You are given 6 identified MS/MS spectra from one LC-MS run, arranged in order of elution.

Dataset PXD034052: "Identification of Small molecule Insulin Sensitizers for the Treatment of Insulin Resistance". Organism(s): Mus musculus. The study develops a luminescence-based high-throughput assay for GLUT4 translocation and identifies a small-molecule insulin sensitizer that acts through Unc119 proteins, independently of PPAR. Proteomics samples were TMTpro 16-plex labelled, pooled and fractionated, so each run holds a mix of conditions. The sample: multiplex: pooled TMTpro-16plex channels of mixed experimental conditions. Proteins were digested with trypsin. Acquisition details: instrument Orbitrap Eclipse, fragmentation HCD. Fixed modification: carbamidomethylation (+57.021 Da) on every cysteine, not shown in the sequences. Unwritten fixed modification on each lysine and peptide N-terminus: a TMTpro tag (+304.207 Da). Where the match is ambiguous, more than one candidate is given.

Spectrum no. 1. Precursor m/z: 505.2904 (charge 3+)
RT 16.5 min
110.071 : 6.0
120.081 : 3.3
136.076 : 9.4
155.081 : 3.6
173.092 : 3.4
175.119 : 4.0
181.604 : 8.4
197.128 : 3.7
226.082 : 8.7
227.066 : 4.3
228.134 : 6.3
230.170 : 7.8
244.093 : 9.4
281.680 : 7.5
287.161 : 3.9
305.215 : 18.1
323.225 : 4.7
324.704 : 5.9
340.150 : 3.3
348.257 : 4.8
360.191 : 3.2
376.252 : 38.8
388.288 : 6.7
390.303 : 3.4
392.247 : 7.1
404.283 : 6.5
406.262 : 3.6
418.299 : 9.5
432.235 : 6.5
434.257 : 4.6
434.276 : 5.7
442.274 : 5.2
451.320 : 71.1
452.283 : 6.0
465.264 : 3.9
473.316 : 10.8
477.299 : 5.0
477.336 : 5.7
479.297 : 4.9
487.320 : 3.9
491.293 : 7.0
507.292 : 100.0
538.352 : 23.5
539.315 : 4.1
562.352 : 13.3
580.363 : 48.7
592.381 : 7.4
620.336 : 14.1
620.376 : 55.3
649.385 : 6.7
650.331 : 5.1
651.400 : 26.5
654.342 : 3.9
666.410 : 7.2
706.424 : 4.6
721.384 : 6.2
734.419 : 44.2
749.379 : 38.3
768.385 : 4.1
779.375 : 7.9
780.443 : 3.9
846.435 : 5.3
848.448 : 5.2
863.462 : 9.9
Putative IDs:
#1 AMLNEAEK 99%
Mods: only the fixed ones
Explained intensity: 62%
Protein: Microtubule-actin cross-linking factor 1, isoforms 1/2/3/4 (Macf1, Q9QXZ0)
Species: Mus musculus
Observed mass: 1512.849 Da
What each peak is:
110.071 : 6.0 [unknown]
120.081 : 3.3 [unknown]
136.076 : 9.4 [unknown]
155.081 : 3.6 [unknown]
173.092 : 3.4 [unknown]
175.119 : 4.0 [unknown]
181.604 : 8.4 [unknown]
197.128 : 3.7 [unknown]
226.082 : 8.7 [internal NE-H2O]
227.066 : 4.3 [unknown]
228.134 : 6.3 [internal LN]
230.170 : 7.8 [unknown]
244.093 : 9.4 [internal NE]
281.680 : 7.5 [y2-H2O^2+]
287.161 : 3.9 [unknown]
305.215 : 18.1 [tag ion]
323.225 : 4.7 [unknown]
324.704 : 5.9 [unknown]
340.150 : 3.3 [unknown]
348.257 : 4.8 [a1]
360.191 : 3.2 [unknown]
376.252 : 38.8 [b1]
388.288 : 6.7 [unknown]
390.303 : 3.4 [unknown]
392.247 : 7.1 [unknown]
404.283 : 6.5 [unknown]
406.262 : 3.6 [unknown]
418.299 : 9.5 [unknown]
432.235 : 6.5 [unknown]
434.257 : 4.6 [unknown]
434.276 : 5.7 [unknown]
442.274 : 5.2 [unknown]
451.320 : 71.1 [y1]
452.283 : 6.0 [unknown]
465.264 : 3.9 [unknown]
473.316 : 10.8 [unknown]
477.299 : 5.0 [unknown]
477.336 : 5.7 [unknown]
479.297 : 4.9 [a2]
487.320 : 3.9 [unknown]
491.293 : 7.0 [unknown]
507.292 : 100.0 [b2]
538.352 : 23.5 [unknown]
539.315 : 4.1 [unknown]
562.352 : 13.3 [y2-H2O]
580.363 : 48.7 [y2]
592.381 : 7.4 [a3]
620.336 : 14.1 [unknown]
620.376 : 55.3 [b3]
649.385 : 6.7 [unknown]
650.331 : 5.1 [unknown]
651.400 : 26.5 [y3]
654.342 : 3.9 [unknown]
666.410 : 7.2 [unknown]
706.424 : 4.6 [a4]
721.384 : 6.2 [unknown]
734.419 : 44.2 [b4]
749.379 : 38.3 [unknown]
768.385 : 4.1 [unknown]
779.375 : 7.9 [unknown]
780.443 : 3.9 [y4]
846.435 : 5.3 [b5-NH3]
848.448 : 5.2 [unknown]
863.462 : 9.9 [b5]

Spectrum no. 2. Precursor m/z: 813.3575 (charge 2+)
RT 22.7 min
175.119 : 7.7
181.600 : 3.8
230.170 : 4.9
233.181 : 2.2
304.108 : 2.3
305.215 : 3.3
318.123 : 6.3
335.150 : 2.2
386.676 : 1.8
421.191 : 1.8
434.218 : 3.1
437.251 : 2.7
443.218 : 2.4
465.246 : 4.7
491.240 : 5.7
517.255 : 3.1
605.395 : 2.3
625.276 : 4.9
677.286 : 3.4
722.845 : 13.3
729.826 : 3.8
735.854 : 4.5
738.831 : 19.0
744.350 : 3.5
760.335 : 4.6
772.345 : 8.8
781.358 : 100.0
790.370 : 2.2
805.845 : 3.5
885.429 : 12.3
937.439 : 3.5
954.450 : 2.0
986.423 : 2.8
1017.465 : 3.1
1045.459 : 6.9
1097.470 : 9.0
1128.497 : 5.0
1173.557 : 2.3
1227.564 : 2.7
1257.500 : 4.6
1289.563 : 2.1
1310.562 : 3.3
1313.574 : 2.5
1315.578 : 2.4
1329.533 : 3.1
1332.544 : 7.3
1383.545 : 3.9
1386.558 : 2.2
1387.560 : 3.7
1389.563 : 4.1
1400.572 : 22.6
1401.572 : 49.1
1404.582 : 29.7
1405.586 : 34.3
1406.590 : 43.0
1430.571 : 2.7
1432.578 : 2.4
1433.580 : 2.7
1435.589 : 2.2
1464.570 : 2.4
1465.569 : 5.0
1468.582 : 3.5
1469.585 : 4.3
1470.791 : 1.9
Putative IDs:
#1 CCFLCM(+15.99)VCR 90%
Mods: oxidation on M6
Explained intensity: 38%
Protein: Cysteine and glycine-rich protein 2 (Csrp2, P97314)
Species: Mus musculus
Observed mass: 1624.700 Da
What each peak is:
175.119 : 7.7 [y1]
181.600 : 3.8 [unknown]
230.170 : 4.9 [unknown]
233.181 : 2.2 [unknown]
304.108 : 2.3 [unknown]
305.215 : 3.3 [tag ion]
318.123 : 6.3 [y2-NH3]
335.150 : 2.2 [y2]
386.676 : 1.8 [unknown]
421.191 : 1.8 [unknown]
434.218 : 3.1 [y3]
437.251 : 2.7 [a1]
443.218 : 2.4 [unknown]
465.246 : 4.7 [b1]
491.240 : 5.7 [unknown]
517.255 : 3.1 [y4-CH4SO]
605.395 : 2.3 [unknown]
625.276 : 4.9 [b2]
677.286 : 3.4 [y5-CH4SO]
722.845 : 13.3 [unknown]
729.826 : 3.8 [unknown]
735.854 : 4.5 [unknown]
738.831 : 19.0 [unknown]
744.350 : 3.5 [a3]
760.335 : 4.6 [unknown]
772.345 : 8.8 [b3]
781.358 : 100.0 [prec-CH4SO^2+]
790.370 : 2.2 [y6-CH4SO]
805.845 : 3.5 [unknown]
885.429 : 12.3 [b4]
937.439 : 3.5 [y7-CH4SO]
954.450 : 2.0 [unknown]
986.423 : 2.8 [unknown]
1017.465 : 3.1 [a5]
1045.459 : 6.9 [b5]
1097.470 : 9.0 [y8-CH4SO]
1128.497 : 5.0 [b6-CH4SO]
1173.557 : 2.3 [unknown]
1227.564 : 2.7 [b7-CH4SO]
1257.500 : 4.6 [unknown]
1289.563 : 2.1 [unknown]
1310.562 : 3.3 [unknown]
1313.574 : 2.5 [unknown]
1315.578 : 2.4 [unknown]
1329.533 : 3.1 [unknown]
1332.544 : 7.3 [unknown]
1383.545 : 3.9 [unknown]
1386.558 : 2.2 [unknown]
1387.560 : 3.7 [unknown]
1389.563 : 4.1 [unknown]
1400.572 : 22.6 [unknown]
1401.572 : 49.1 [unknown]
1404.582 : 29.7 [unknown]
1405.586 : 34.3 [unknown]
1406.590 : 43.0 [unknown]
1430.571 : 2.7 [unknown]
1432.578 : 2.4 [unknown]
1433.580 : 2.7 [b8-H2O]
1435.589 : 2.2 [unknown]
1464.570 : 2.4 [unknown]
1465.569 : 5.0 [unknown]
1468.582 : 3.5 [unknown]
1469.585 : 4.3 [unknown]
1470.791 : 1.9 [unknown]

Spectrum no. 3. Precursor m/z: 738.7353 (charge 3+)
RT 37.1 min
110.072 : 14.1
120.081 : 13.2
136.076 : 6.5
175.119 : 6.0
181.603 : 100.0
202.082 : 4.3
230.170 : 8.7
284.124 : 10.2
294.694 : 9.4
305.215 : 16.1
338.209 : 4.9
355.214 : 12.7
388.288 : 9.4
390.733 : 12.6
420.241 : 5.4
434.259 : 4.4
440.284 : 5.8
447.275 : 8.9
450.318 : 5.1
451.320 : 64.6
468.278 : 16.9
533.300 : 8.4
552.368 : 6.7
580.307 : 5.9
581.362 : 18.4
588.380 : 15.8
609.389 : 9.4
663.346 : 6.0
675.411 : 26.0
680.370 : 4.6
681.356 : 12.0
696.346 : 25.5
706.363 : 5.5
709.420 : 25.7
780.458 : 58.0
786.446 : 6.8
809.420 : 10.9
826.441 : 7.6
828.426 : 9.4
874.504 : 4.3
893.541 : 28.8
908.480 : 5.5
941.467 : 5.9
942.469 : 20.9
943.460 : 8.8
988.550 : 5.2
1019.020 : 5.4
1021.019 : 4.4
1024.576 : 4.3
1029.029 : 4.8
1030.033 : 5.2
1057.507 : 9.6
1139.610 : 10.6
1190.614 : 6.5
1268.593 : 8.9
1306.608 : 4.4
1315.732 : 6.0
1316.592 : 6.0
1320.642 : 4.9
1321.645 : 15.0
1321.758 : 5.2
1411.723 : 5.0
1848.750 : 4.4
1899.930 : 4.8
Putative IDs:
#1 YLQAIMDSNAQSHK 99%
Mods: only the fixed ones
Explained intensity: 47%
Protein: Phosphatidylinositol-3,5-bisphosphate 3-phosphatase MTMR2 (Mtmr2, Q9Z2D1)
Species: Mus musculus
Observed mass: 2213.184 Da
What each peak is:
110.072 : 14.1 [Imm-H]
120.081 : 13.2 [unknown]
136.076 : 6.5 [Imm-Y]
175.119 : 6.0 [unknown]
181.603 : 100.0 [unknown]
202.082 : 4.3 [internal SN]
230.170 : 8.7 [unknown]
284.124 : 10.2 [unknown]
294.694 : 9.4 [y2^2+]
305.215 : 16.1 [tag ion]
338.209 : 4.9 [y3^2+]
355.214 : 12.7 [unknown]
388.288 : 9.4 [unknown]
390.733 : 12.6 [unknown]
420.241 : 5.4 [unknown]
434.259 : 4.4 [unknown]
440.284 : 5.8 [a1]
447.275 : 8.9 [unknown]
450.318 : 5.1 [unknown]
451.320 : 64.6 [y1]
468.278 : 16.9 [b1]
533.300 : 8.4 [unknown]
552.368 : 6.7 [unknown]
580.307 : 5.9 [unknown]
581.362 : 18.4 [b2]
588.380 : 15.8 [y2]
609.389 : 9.4 [unknown]
663.346 : 6.0 [unknown]
675.411 : 26.0 [y3]
680.370 : 4.6 [unknown]
681.356 : 12.0 [unknown]
696.346 : 25.5 [unknown]
706.363 : 5.5 [unknown]
709.420 : 25.7 [b3]
780.458 : 58.0 [b4]
786.446 : 6.8 [y4-NH3]
809.420 : 10.9 [unknown]
826.441 : 7.6 [unknown]
828.426 : 9.4 [unknown]
874.504 : 4.3 [y5]
893.541 : 28.8 [b5]
908.480 : 5.5 [unknown]
941.467 : 5.9 [unknown]
942.469 : 20.9 [unknown]
943.460 : 8.8 [unknown]
988.550 : 5.2 [y6]
1019.020 : 5.4 [unknown]
1021.019 : 4.4 [unknown]
1024.576 : 4.3 [b6]
1029.029 : 4.8 [unknown]
1030.033 : 5.2 [unknown]
1057.507 : 9.6 [unknown]
1139.610 : 10.6 [b7]
1190.614 : 6.5 [y8]
1268.593 : 8.9 [unknown]
1306.608 : 4.4 [unknown]
1315.732 : 6.0 [unknown]
1316.592 : 6.0 [unknown]
1320.642 : 4.9 [unknown]
1321.645 : 15.0 [y9]
1321.758 : 5.2 [unknown]
1411.723 : 5.0 [b10]
1848.750 : 4.4 [unknown]
1899.930 : 4.8 [unknown]

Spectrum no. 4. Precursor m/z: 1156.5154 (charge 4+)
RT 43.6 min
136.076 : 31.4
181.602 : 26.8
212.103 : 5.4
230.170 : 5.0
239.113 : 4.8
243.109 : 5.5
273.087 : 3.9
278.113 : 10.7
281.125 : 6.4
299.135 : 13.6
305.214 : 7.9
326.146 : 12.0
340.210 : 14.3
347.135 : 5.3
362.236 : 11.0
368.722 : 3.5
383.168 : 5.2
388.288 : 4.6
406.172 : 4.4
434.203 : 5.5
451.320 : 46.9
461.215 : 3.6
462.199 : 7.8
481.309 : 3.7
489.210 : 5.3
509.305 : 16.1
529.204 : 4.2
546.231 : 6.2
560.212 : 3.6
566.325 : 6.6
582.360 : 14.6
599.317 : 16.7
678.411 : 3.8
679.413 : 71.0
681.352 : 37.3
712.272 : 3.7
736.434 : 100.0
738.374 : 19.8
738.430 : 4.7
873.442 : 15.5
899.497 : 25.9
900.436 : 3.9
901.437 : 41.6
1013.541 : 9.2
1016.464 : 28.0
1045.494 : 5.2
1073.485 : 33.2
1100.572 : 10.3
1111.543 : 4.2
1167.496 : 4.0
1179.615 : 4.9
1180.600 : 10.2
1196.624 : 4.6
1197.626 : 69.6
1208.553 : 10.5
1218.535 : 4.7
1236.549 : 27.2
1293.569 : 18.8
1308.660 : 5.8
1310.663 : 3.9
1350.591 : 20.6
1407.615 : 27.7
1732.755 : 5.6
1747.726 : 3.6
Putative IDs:
#1 GFGDGYNGYGGGPGGNYGSGSYNDFGNYNQQPSNYGPMK 90%
Mods: only the fixed ones
Explained intensity: 70%
Protein: Isoform 3 of Heterogeneous nuclear ribonucleoproteins A2/B1 (Hnrnpa2b1, O88569-3)
Species: Mus musculus
Observed mass: 4622.032 Da
What each peak is:
136.076 : 31.4 [Imm-Y]
181.602 : 26.8 [unknown]
212.103 : 5.4 [internal GGP]
230.170 : 5.0 [unknown]
239.113 : 4.8 [unknown]
243.109 : 5.5 [internal NQ]
273.087 : 3.9 [unknown]
278.113 : 10.7 [internal YN]
281.125 : 6.4 [internal PSN-H2O]
299.135 : 13.6 [internal PSN]
305.214 : 7.9 [tag ion]
326.146 : 12.0 [internal PGGN]
340.210 : 14.3 [y3^2+]
347.135 : 5.3 [unknown]
362.236 : 11.0 [b1]
368.722 : 3.5 [y4^2+]
383.168 : 5.2 [unknown]
388.288 : 4.6 [unknown]
406.172 : 4.4 [internal YNQ]
434.203 : 5.5 [unknown]
451.320 : 46.9 [y1]
461.215 : 3.6 [unknown]
462.199 : 7.8 [internal PSNY]
481.309 : 3.7 [a2]
489.210 : 5.3 [internal PGGNY]
509.305 : 16.1 [b2]
529.204 : 4.2 [unknown]
546.231 : 6.2 [internal PGGNYG]
560.212 : 3.6 [unknown]
566.325 : 6.6 [b3]
582.360 : 14.6 [y2]
599.317 : 16.7 [y8^2+]
678.411 : 3.8 [unknown]
679.413 : 71.0 [y3]
681.352 : 37.3 [b4]
712.272 : 3.7 [unknown]
736.434 : 100.0 [y4]
738.374 : 19.8 [b5]
738.430 : 4.7 [unknown]
873.442 : 15.5 [a6]
899.497 : 25.9 [y5]
900.436 : 3.9 [unknown]
901.437 : 41.6 [b6]
1013.541 : 9.2 [y6]
1016.464 : 28.0 [unknown]
1045.494 : 5.2 [unknown]
1073.485 : 33.2 [unknown]
1100.572 : 10.3 [y7]
1111.543 : 4.2 [unknown]
1167.496 : 4.0 [unknown]
1179.615 : 4.9 [y8-H2O]
1180.600 : 10.2 [y8-NH3]
1196.624 : 4.6 [unknown]
1197.626 : 69.6 [y8]
1208.553 : 10.5 [unknown]
1218.535 : 4.7 [b9-NH3]
1236.549 : 27.2 [unknown]
1293.569 : 18.8 [unknown]
1308.660 : 5.8 [y9-NH3]
1310.663 : 3.9 [unknown]
1350.591 : 20.6 [unknown]
1407.615 : 27.7 [unknown]
1732.755 : 5.6 [unknown]
1747.726 : 3.6 [unknown]

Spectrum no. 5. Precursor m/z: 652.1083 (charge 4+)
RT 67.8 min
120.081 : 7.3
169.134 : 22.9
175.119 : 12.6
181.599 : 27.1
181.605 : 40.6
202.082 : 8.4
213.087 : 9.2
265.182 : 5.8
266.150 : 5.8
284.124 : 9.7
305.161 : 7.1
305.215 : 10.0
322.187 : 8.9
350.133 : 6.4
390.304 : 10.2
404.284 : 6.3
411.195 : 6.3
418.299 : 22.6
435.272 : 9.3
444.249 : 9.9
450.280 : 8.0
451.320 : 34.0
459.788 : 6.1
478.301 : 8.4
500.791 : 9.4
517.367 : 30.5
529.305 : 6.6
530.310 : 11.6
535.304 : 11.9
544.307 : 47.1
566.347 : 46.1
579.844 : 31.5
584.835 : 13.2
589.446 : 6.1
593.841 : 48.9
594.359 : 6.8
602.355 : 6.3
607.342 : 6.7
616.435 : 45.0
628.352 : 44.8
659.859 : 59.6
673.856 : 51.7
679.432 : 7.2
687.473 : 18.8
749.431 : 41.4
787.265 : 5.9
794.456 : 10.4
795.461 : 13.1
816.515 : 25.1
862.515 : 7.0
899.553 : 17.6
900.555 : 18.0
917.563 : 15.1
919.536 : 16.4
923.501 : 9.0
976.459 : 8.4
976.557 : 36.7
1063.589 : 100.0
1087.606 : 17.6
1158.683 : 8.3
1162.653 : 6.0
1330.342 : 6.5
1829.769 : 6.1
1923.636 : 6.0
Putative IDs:
#1 ARPEELSVCPVSGGLSNLLFR 99%
Mods: only the fixed ones
Explained intensity: 40%
Observed mass: 2604.404 Da
What each peak is:
120.081 : 7.3 [Imm-F]
169.134 : 22.9 [unknown]
175.119 : 12.6 [y1]
181.599 : 27.1 [unknown]
181.605 : 40.6 [unknown]
202.082 : 8.4 [internal SGG]
213.087 : 9.2 [unknown]
265.182 : 5.8 [unknown]
266.150 : 5.8 [unknown]
284.124 : 9.7 [unknown]
305.161 : 7.1 [y2-NH3]
305.215 : 10.0 [tag ion]
322.187 : 8.9 [y2]
350.133 : 6.4 [unknown]
390.304 : 10.2 [unknown]
404.284 : 6.3 [unknown]
411.195 : 6.3 [unknown]
418.299 : 22.6 [unknown]
435.272 : 9.3 [y3]
444.249 : 9.9 [b5^2+]
450.280 : 8.0 [unknown]
451.320 : 34.0 [unknown]
459.788 : 6.1 [unknown]
478.301 : 8.4 [unknown]
500.791 : 9.4 [b6^2+]
517.367 : 30.5 [unknown]
529.305 : 6.6 [unknown]
530.310 : 11.6 [unknown]
535.304 : 11.9 [b7-H2O^2+]
544.307 : 47.1 [b7^2+]
566.347 : 46.1 [unknown]
579.844 : 31.5 [unknown]
584.835 : 13.2 [b8-H2O^2+]
589.446 : 6.1 [unknown]
593.841 : 48.9 [b8^2+]
594.359 : 6.8 [unknown]
602.355 : 6.3 [unknown]
607.342 : 6.7 [unknown]
616.435 : 45.0 [unknown]
628.352 : 44.8 [unknown]
659.859 : 59.6 [unknown]
673.856 : 51.7 [b9^2+]
679.432 : 7.2 [unknown]
687.473 : 18.8 [unknown]
749.431 : 41.4 [y6]
787.265 : 5.9 [unknown]
794.456 : 10.4 [unknown]
795.461 : 13.1 [unknown]
816.515 : 25.1 [unknown]
862.515 : 7.0 [y7]
899.553 : 17.6 [unknown]
900.555 : 18.0 [unknown]
917.563 : 15.1 [unknown]
919.536 : 16.4 [y8]
923.501 : 9.0 [unknown]
976.459 : 8.4 [unknown]
976.557 : 36.7 [y9]
1063.589 : 100.0 [y10]
1087.606 : 17.6 [b7]
1158.683 : 8.3 [unknown]
1162.653 : 6.0 [y11]
1330.342 : 6.5 [unknown]
1829.769 : 6.1 [unknown]
1923.636 : 6.0 [unknown]

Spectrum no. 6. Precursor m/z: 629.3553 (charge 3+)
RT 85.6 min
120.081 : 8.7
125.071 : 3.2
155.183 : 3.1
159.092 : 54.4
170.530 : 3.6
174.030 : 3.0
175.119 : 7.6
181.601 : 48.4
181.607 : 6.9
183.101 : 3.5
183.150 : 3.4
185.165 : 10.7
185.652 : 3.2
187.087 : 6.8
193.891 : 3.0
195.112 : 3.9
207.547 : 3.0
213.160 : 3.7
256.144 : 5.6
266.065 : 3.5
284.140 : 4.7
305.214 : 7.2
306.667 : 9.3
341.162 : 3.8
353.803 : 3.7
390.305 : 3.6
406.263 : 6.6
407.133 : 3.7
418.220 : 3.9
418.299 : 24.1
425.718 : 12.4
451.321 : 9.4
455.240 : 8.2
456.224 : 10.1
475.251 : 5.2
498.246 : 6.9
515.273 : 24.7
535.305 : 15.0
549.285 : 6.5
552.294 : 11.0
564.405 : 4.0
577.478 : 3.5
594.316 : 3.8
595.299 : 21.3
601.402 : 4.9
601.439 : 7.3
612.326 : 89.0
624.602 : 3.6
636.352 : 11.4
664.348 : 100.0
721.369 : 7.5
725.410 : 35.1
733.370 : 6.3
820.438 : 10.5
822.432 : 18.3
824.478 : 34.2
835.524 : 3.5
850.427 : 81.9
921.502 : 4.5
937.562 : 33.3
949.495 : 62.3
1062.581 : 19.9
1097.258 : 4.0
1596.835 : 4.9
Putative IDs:
#1 TEEWVLVLPPWGR 99%
Mods: only the fixed ones
Explained intensity: 72%
Protein: GDP-fucose protein O-fucosyltransferase 2 (Pofut2, Q8VHI3)
Species: Mus musculus
Observed mass: 1885.044 Da
What each peak is:
120.081 : 8.7 [unknown]
125.071 : 3.2 [unknown]
155.183 : 3.1 [unknown]
159.092 : 54.4 [Imm-W]
170.530 : 3.6 [unknown]
174.030 : 3.0 [unknown]
175.119 : 7.6 [y1]
181.601 : 48.4 [unknown]
181.607 : 6.9 [unknown]
183.101 : 3.5 [unknown]
183.150 : 3.4 [unknown]
185.165 : 10.7 [internal VL-CO]
185.652 : 3.2 [unknown]
187.087 : 6.8 [unknown]
193.891 : 3.0 [unknown]
195.112 : 3.9 [internal PP]
207.547 : 3.0 [unknown]
213.160 : 3.7 [internal VL]
256.144 : 5.6 [internal PW-CO]
266.065 : 3.5 [unknown]
284.140 : 4.7 [internal PW]
305.214 : 7.2 [tag ion]
306.667 : 9.3 [y5^2+]
341.162 : 3.8 [internal PWG]
353.803 : 3.7 [unknown]
390.305 : 3.6 [unknown]
406.263 : 6.6 [b1]
407.133 : 3.7 [unknown]
418.220 : 3.9 [y3]
418.299 : 24.1 [unknown]
425.718 : 12.4 [unknown]
451.321 : 9.4 [unknown]
455.240 : 8.2 [unknown]
456.224 : 10.1 [unknown]
475.251 : 5.2 [unknown]
498.246 : 6.9 [y4-NH3]
515.273 : 24.7 [y4]
535.305 : 15.0 [b2]
549.285 : 6.5 [unknown]
552.294 : 11.0 [unknown]
564.405 : 4.0 [unknown]
577.478 : 3.5 [unknown]
594.316 : 3.8 [unknown]
595.299 : 21.3 [y5-NH3]
601.402 : 4.9 [unknown]
601.439 : 7.3 [unknown]
612.326 : 89.0 [y5]
624.602 : 3.6 [unknown]
636.352 : 11.4 [a3]
664.348 : 100.0 [b3]
721.369 : 7.5 [unknown]
725.410 : 35.1 [y6]
733.370 : 6.3 [unknown]
820.438 : 10.5 [unknown]
822.432 : 18.3 [a4]
824.478 : 34.2 [y7]
835.524 : 3.5 [unknown]
850.427 : 81.9 [b4]
921.502 : 4.5 [a5]
937.562 : 33.3 [y8]
949.495 : 62.3 [b5]
1062.581 : 19.9 [b6]
1097.258 : 4.0 [unknown]
1596.835 : 4.9 [unknown]